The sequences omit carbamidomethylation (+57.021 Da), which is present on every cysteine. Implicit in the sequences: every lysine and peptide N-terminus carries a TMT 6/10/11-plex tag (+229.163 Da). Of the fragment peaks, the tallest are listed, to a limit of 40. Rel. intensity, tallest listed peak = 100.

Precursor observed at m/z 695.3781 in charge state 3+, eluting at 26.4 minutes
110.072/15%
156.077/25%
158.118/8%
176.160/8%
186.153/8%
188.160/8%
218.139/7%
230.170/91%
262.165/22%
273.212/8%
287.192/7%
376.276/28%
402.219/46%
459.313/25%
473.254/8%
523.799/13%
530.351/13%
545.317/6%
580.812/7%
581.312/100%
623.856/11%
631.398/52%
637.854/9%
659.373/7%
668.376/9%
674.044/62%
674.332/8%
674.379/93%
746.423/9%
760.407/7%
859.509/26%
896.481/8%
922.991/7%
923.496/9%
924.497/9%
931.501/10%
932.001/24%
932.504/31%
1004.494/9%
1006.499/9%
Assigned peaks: [(376.276, "y1"), (287.192, "b1"), (402.219, "b2"), (473.254, "b3"), (523.799, "b6++"), (581.312, "b7++"), (637.854, "b8++"), (459.313, "y2-CH4SO"), (530.351, "y3-CH4SO"), (631.398, "y4-CH4SO"), (746.423, "y5-CH4SO"), (859.509, "y6-CH4SO"), (674.044, "prec-CH4SO+++"), (230.170, "cleaved tag"), (674.379, "prec-CH4SO+++ iso1")]
Assignment: GDASKEDIDTAM[Oxidation]K (almost certain, 99%)
Calculated monoisotopic mass: 2083.1076 Da
Share of listed intensity explained: 67%
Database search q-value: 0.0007
From protein: Hydroxyacyl-coenzyme A dehydrogenase, mitochondrial (Hadh, Q61425)
Organism: Mus musculus
Order not shown by the fragments: S4-E6, D9-M12

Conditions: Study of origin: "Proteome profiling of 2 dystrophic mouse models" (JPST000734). This one is from Mus musculus. Experimental condition: strain: C57BL/6 background; material: tibialis anterior muscle; health: mixed: healthy and Duchenne muscular dystrophy models; time: 80 weeks of age; multiplexed genotypes: wild type, mdx, mdx52 (3 mice each); fraction: IEF fraction 31. Proteolysis: trypsin. Note that the data were acquired on Q Exactive with HCD fragmentation.